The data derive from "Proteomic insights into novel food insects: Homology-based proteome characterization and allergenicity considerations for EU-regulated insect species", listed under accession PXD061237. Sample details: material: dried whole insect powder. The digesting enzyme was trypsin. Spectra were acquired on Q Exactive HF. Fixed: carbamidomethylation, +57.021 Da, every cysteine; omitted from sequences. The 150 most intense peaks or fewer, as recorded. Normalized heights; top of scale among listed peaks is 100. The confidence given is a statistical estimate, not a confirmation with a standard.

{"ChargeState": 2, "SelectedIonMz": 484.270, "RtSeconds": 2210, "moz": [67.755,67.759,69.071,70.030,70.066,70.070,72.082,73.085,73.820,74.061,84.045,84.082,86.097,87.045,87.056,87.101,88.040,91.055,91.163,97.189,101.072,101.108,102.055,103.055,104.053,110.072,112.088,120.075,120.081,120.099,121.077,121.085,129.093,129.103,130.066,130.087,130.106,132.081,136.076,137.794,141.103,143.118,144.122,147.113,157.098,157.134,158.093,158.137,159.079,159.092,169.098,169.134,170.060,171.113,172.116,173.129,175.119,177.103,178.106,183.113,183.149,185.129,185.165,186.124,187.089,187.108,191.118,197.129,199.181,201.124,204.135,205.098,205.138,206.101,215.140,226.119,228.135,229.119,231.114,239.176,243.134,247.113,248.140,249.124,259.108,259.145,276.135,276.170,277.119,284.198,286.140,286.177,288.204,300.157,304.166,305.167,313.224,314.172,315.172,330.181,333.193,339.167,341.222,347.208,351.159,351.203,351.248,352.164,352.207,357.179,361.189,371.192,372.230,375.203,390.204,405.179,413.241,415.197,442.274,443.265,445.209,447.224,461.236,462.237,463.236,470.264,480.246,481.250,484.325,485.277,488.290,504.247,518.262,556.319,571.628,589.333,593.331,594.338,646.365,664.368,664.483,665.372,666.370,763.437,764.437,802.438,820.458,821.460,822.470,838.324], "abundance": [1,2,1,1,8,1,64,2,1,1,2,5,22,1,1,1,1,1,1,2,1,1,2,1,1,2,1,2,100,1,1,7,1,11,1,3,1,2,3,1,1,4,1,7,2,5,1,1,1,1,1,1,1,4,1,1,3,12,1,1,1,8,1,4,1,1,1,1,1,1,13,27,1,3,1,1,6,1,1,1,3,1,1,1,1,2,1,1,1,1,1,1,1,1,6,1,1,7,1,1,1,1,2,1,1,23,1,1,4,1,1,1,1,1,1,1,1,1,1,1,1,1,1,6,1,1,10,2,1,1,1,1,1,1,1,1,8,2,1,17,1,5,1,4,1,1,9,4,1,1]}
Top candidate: FGVAIEFGK (confidence 99%)
Chemical formula: C47H70N10O12
Intensity explained: 86%
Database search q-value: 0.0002
From protein: Apolipophorins (Q9U943)
Location: 2657-2665
Observed mass: 966.525 Da
Labelled peaks: 72.082 (Imm-V), 73.085 (Imm-V 13C), 84.045 (Imm-E-H2O), 84.082 (Imm-K-NH3), 86.097 (Imm-L/I), 87.101 (Imm-L/I 13C), 101.108 (Imm-K), 102.055 (Imm-E), 120.081 (Imm-F), 121.085 (Imm-F 13C), 129.103 (y(1)-H2O), 130.087 (y(1)-NH3), 130.106 (y(1)-H2O 13C), 143.118 (VA-CO internal), 144.122 (VA-CO internal 13C), 147.113 (y(1)), 157.098 (GV internal), 157.134 (AI-CO internal), 158.137 (AI-CO internal 13C), 171.113 (VA internal), 172.116 (VA internal 13C), 177.103 (a(2)), 178.106 (a(2) 13C), 185.129 (AI internal), 186.124 (y(2)-H2O), 187.089 (b(2)-H2O), 187.108 (y(2)-NH3), 204.135 (y(2)), 205.098 (b(2)), 205.138 (y(2) 13C), 206.101 (b(2) 13C), 215.140 (IE-CO internal), 228.135 (GVA internal), 243.134 (IE internal), 249.124 (EF-CO internal), 259.108 (EF-H2O internal), 276.170 (a(3)), 277.119 (EF internal), 284.198 (VAI internal), 304.166 (b(3)), 305.167 (b(3) 13C), 314.172 (AIE internal), 315.172 (AIE internal 13C), 333.193 (y(3)-H2O), 341.222 (GVAI internal), 347.208 (a(4)), 351.203 (y(3)), 352.207 (y(3) 13C), 375.203 (b(4)), 390.204 (IEF internal), 413.241 (VAIE internal), 447.224 (IEFG internal), 462.237 (y(4)-H2O), 463.236 (y(4)-H2O 13C), 480.246 (y(4)), 481.250 (y(4) 13C), 488.290 (b(5)), 593.331 (y(5)), 594.338 (y(5) 13C), 664.368 (y(6)), 665.372 (y(6) 13C), 666.370 (y(6) 13C2), 763.437 (y(7)), 764.437 (y(7) 13C), 820.458 (y(8)), 821.460 (y(8) 13C), 822.470 (y(8) 13C2)